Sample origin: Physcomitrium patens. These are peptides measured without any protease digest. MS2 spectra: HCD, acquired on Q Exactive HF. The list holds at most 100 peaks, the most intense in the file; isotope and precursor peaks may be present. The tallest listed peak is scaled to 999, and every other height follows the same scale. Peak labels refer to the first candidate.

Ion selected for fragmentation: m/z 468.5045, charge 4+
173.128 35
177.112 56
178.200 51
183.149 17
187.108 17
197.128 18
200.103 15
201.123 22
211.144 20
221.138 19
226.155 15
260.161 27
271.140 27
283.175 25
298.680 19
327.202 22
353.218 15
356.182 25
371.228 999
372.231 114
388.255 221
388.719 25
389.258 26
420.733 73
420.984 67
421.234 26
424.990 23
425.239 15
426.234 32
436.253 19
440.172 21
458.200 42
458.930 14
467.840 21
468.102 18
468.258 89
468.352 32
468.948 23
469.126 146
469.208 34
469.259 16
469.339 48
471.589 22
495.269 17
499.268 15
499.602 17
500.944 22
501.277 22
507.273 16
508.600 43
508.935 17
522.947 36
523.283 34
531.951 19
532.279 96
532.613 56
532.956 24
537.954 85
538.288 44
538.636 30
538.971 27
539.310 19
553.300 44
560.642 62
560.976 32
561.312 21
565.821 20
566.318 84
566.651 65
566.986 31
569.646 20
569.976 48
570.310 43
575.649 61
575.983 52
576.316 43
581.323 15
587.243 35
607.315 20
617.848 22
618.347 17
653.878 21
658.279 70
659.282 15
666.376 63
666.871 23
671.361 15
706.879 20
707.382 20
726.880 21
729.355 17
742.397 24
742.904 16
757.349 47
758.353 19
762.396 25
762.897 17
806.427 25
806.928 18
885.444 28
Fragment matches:
ion	m/z
y2 +LQ	260.161
y15+++	553.300
b4	458.200
b5 +E	587.243
b6 +A	658.279
b7 +V	757.349
b8 +K	885.444
b9++ +K	507.273
b11++ +AE	607.315
b12++ +K	671.361
b13++ +A	706.879
b13+++	471.589
b14++ +A	742.397
b14+++	495.269
b15++ +Q	806.427
b15+++	537.954
b16+++ +L	575.649
y8-H2O++	420.733
a7	729.355
y8-H2O++ M+1	421.234
b15+++ M+1	538.288
b16+++ M+1	575.983
b16+++ M+2	576.316
b6 M+1	659.282
b13++ M+1	707.382
b14++ M+1	742.904
b7 M+1	758.353
b15++ M+1	806.928
Sequences that fit:
- GREDEAVKKAEKAAQLQ [firm]
Formula: C78H135N25O28; Monoisotopic mass: 1869.9908 Da; Mass error: -1.0 ppm; Bond coverage: 13 of 16; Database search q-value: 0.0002; Taxon: Physcomitrium patens; Neutral mass: 1869.989 Da; Stretches of unproven order: G1-R2, E3-D4, A10-E11